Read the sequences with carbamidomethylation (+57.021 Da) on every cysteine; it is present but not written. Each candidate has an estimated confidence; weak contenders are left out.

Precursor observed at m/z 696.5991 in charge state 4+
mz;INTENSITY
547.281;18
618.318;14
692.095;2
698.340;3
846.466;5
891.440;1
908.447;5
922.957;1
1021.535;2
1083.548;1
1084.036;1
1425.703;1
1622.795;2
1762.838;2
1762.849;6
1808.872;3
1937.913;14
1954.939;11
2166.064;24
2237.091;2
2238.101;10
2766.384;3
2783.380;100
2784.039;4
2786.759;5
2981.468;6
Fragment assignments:
y_5 547.281
y_6 618.318
y_14 1762.838
b_7 908.447
b_8 1021.535
b_13 1622.795
b_14 1808.872
b_15 1937.913
b_17 2237.091
prec-H2O++++ 692.095
Shortlist: {"KFFQEEVIPHHTEWEK(+100.02)AGEVSR": "40%"}

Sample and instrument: Sample organism: Mus musculus. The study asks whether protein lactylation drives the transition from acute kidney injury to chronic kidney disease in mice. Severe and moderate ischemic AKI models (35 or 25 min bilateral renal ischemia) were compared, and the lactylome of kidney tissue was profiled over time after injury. The sample: material: kidney. For digestion, trypsin was used. These spectra were measured on timsTOF Pro. The peak lists were processed by MaxQuant, which moves fragments of known charge to their 1+ m/z.